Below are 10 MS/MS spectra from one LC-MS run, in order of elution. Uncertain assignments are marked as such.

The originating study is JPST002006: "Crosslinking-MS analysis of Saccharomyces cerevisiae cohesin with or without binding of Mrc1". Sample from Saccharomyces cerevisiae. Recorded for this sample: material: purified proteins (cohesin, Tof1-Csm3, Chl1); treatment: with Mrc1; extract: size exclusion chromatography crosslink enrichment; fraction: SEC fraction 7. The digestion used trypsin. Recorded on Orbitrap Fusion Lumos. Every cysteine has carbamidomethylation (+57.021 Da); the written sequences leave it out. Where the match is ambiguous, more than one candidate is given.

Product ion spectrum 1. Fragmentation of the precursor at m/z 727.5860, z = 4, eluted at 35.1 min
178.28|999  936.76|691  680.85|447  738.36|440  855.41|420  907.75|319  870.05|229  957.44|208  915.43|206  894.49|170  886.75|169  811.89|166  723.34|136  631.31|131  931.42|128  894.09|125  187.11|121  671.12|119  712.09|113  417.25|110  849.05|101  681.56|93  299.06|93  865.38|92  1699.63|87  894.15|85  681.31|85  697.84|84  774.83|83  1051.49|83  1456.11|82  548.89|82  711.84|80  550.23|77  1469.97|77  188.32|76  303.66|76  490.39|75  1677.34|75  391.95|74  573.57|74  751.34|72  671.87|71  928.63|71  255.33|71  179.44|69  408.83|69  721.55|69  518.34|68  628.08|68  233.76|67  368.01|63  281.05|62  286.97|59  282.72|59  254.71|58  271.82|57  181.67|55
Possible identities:
1) VSLFRDEM[Oxidation]GM[Oxidation]SFDVGTRETGQDLER, probability 0.90
Chemical formula: C120H191N35O45S2; Protein's organism: Saccharomyces cerevisiae; Residues the ladder does not order: F4-M8, G15-D22, L23-R25
Assignments:
417.25  y3
631.31  y11++
680.85  y12++
738.36  y13++
811.89  y14++
855.41  y15++
957.44  y17++
870.05  y22+++
907.75  y23+++
936.76  y24+++
187.11  b2
1051.49  b9
723.34  precursor-NH3++++

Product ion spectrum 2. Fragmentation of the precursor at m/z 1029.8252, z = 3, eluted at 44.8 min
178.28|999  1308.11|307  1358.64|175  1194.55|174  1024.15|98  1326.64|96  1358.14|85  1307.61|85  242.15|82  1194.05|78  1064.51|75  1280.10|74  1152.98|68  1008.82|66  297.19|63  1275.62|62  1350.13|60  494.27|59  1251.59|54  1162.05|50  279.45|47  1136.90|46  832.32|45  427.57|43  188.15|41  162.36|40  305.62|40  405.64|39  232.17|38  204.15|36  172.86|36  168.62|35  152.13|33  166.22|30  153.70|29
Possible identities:
1) AGLMTGGISGDANNRWDKEEYQSLM[Oxidation]SLK, probability 0.60
Assignments:
494.27  y4
1064.51  y17++
1194.05  y20++
1307.61  y23++
1358.14  y24++
242.15  b3
1162.05  y20-CH4SO++
1275.62  y23-CH4SO++
1024.15  precursor-NH3+++
1194.55  y20++ 13C
1358.64  y24++ 13C

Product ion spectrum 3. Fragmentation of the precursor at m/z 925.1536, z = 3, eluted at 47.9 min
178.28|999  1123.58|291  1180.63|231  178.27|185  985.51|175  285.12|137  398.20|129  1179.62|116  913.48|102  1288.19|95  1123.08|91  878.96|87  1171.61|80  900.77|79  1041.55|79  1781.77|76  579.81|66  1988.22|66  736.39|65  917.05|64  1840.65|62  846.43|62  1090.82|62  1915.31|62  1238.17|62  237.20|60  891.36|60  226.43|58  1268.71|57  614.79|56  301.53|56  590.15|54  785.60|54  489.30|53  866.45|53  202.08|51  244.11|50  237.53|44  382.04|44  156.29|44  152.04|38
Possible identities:
1) NSTILYLNVFHGLCAGANNPKIQTK, probability 0.90
Chemical formula: C123H197N35O36S; Protein's organism: Saccharomyces cerevisiae; Residues the ladder does not order: N1-S2, T3-I4, L7-H11, G12-K21, I22-K25
Assignments:
489.30  y4
736.39  y14++
1041.55  y19++
1123.08  y20++
1179.62  y21++
202.08  b2
285.12  b3-H2O
398.20  b4-H2O

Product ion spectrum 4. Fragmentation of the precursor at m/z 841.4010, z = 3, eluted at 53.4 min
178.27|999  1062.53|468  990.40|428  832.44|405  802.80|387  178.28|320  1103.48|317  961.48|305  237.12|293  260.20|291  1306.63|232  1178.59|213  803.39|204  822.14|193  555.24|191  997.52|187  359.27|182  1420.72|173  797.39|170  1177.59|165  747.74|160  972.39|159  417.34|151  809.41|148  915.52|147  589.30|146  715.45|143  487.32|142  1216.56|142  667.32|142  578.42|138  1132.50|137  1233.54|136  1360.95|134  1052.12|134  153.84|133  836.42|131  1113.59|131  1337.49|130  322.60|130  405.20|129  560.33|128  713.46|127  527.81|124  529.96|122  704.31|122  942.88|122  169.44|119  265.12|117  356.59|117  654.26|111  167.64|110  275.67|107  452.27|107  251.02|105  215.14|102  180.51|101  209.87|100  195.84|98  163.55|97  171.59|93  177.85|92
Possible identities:
1) QSELNSSEDILEDM[Oxidation]NSNLQVLK, probability 0.90
Chemical formula: C103H172N28O43S; Protein's organism: Saccharomyces cerevisiae; Residues the ladder does not order: Q1-D9, D13-M14, N15-L18, L21-K22
Assignments:
260.20  y2
359.27  y3
487.32  y4
915.52  y8
1177.59  y10
589.30  y10++
1306.63  y11
990.40  b9
1103.48  b10
1216.56  b11
1113.59  y10-CH4SO
555.24  b5-NH3
972.39  b9-H2O
1178.59  y10 13C

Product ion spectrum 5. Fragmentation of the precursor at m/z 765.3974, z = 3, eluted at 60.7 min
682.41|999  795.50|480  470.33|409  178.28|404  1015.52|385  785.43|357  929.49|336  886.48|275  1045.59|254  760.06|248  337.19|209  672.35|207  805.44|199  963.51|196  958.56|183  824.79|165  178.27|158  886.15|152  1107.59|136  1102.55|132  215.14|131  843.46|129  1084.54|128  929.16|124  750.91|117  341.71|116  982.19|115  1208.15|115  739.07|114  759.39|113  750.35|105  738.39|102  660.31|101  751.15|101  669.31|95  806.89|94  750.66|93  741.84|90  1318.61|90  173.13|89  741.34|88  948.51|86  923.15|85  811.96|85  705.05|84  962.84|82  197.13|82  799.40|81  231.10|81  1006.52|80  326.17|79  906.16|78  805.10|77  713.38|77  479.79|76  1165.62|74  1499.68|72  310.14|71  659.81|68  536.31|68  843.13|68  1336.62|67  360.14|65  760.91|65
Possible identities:
1) RLWSEITESM[Oxidation]SYLPDPILK, probability 0.99
Chemical formula: C104H164N24O32S; Protein's organism: Saccharomyces cerevisiae; Residues the ladder does not order: R1-E5, P14-D15, P16-K19
Assignments:
470.33  y4
682.41  y6
341.71  y6++
795.50  y7
958.56  y8
479.79  y8++
1045.59  y9
672.35  b5
785.43  b6
886.48  b7
1015.52  b8
1102.55  b9
1336.62  b11
1499.68  b12
750.35  b12++
806.89  b13++
1084.54  b9-H2O
1318.61  b11-H2O
659.81  b11-H2O++
741.34  b12-H2O++
741.84  b12-NH3++
759.39  precursor-H2O+++
197.13  IT-H2O internal
215.14  IT internal
231.10  TE internal
310.14  PDP internal
326.17  LPD internal
536.31  PDPIL internal
660.31  b11-H2O++ 13C

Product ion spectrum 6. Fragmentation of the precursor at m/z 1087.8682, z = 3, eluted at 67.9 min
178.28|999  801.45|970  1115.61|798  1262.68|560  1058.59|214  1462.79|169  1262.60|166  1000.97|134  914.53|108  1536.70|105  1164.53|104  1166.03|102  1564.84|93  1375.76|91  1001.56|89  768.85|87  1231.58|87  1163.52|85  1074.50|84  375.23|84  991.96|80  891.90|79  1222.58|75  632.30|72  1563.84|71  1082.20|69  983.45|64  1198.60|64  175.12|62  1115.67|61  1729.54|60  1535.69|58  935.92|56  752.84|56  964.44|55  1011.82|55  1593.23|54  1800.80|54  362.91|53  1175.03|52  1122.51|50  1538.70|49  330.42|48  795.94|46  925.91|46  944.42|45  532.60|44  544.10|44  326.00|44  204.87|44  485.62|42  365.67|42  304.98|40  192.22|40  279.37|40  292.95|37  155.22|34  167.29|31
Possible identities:
1) FAAERM[Oxidation]NNGGVVTGDYTSLFGGSIPSIESIR, probability 0.90
Chemical formula: C141H221N39O48S; Protein's organism: Saccharomyces cerevisiae; Residues the ladder does not order: F1-V11, T13-D15, P25-E28, S29-I30
Assignments:
175.12  y1
375.23  y3
801.45  y7
914.53  y8
1001.56  y9
1058.59  y10
1115.61  y11
1262.68  y12
1375.76  y13
1462.79  y14
1563.84  y15
1163.52  b11
1262.60  b12
1535.69  b15
1198.60  b12-CH4SO
891.90  b17-NH3++
991.96  b19-NH3++
1122.51  b22-NH3++
1166.03  b23-NH3++
1082.20  precursor-NH3+++
1164.53  b11 13C
1536.70  b15 13C
1564.84  y15 13C

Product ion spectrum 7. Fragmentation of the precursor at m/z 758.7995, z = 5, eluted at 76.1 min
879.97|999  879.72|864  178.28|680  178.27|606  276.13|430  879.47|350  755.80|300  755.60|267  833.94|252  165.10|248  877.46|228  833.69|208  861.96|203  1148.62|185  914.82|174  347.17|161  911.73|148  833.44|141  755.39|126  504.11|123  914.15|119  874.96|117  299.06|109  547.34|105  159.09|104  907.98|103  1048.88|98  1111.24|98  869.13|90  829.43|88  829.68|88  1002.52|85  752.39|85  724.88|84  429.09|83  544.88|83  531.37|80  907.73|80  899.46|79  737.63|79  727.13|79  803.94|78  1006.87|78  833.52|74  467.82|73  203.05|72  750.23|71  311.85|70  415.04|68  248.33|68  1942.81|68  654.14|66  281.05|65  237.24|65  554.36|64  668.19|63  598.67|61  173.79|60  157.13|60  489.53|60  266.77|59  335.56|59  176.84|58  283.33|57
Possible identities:
1) FQALWQLYHLEQQKEELTDKLSALNSEISSLK, probability 0.60
Assignments:
547.34  y5
877.46  y8
1148.62  y11
914.15  y24+++
1048.88  y27+++
276.13  b2
347.17  b3
755.39  precursor-NH3^5
159.09  imm W
755.60  precursor-NH3^5 13C
755.80  precursor-NH3^5 13C2

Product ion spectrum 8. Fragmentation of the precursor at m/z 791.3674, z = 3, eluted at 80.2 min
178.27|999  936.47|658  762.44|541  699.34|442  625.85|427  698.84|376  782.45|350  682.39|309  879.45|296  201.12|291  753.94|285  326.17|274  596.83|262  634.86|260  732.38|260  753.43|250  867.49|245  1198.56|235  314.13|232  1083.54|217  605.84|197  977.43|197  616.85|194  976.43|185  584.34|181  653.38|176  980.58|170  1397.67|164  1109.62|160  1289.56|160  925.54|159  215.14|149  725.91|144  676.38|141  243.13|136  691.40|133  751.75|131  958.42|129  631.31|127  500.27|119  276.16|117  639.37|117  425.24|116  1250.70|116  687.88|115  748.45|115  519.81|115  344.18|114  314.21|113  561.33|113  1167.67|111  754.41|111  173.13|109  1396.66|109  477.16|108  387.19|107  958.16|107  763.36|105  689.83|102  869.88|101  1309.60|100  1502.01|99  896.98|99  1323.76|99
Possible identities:
1) LGESIMSEEPTDFGFDLDIEK, probability 0.98
Chemical formula: C104H158N22O39S; Protein's organism: Saccharomyces cerevisiae; Residues the ladder does not order: L1-S4, S7-E8, P10-T11, D16-I19, E20-K21
Assignments:
276.16  y2
732.38  y6
879.45  y7
936.47  y8
1083.54  y9
1198.56  y10
1396.66  y12
698.84  y12++
763.36  y13++
387.19  b4
500.27  b5
631.31  b6
976.43  b9
1289.56  b12
689.83  y12-H2O++
958.42  b9-H2O
314.13  PTD internal
477.16  MSEE internal
699.34  y12++ 13C
977.43  b9 13C
1397.67  y12 13C

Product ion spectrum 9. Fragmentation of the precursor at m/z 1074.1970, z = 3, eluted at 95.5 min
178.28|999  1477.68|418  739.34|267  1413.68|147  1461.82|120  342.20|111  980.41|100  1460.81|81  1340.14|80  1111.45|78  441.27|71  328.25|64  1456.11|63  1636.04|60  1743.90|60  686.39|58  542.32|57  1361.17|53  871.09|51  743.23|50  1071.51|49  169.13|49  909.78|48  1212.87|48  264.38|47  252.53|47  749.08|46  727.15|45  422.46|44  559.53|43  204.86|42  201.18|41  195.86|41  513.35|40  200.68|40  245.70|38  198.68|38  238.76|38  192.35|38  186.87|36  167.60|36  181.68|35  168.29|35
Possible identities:
1) EVLVTPGLEFLDDTTIPVGLMAQENSM[Oxidation]ER, probability 0.55
Assignments:
980.41  y8
1111.45  y9
1477.68  y13
739.34  y13++
1340.14  y24++
342.20  b3
441.27  b4
542.32  b5
1743.90  b16
1413.68  y13-CH4SO

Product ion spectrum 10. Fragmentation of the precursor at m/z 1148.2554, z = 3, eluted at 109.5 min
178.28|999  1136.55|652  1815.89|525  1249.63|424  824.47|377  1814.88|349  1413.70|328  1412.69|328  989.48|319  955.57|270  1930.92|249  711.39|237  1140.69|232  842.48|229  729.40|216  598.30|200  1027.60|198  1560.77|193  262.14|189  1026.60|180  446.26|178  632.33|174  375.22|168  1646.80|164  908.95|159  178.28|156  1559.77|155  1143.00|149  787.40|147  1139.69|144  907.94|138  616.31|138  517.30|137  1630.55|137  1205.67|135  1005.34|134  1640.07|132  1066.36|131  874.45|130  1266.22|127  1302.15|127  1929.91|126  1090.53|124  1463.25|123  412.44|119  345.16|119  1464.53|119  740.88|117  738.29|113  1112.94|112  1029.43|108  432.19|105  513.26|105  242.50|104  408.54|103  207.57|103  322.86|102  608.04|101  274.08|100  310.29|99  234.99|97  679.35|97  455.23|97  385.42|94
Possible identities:
1) TVCAIALILAIQM[Oxidation]VDPASFYLFDEIDAALDK, probability 0.99
Chemical formula: C157H248N34O48S2; Protein's organism: Saccharomyces cerevisiae; Residues the ladder does not order: T1-A4, I5-A6, Q12-V14, P16-A17, E24-I25, D30-K31
Assignments:
262.14  y2
375.22  y3
446.26  y4
517.30  y5
632.33  y6
874.45  y8
989.48  y9
1136.55  y10
1249.63  y11
1412.69  y12
1559.77  y13
1646.80  y14
1814.88  y16
907.94  y16++
1929.91  y17
432.19  b4
616.31  b6
729.40  b7
842.48  b8
955.57  b9
1026.60  b10
1139.69  b11
598.30  b6-H2O
711.39  b7-H2O
824.47  b8-H2O
345.16  CAI internal
679.35  PASFYL internal
1027.60  b10 13C
1413.70  y12 13C
1560.77  y13 13C
1815.89  y16 13C
1930.92  y17 13C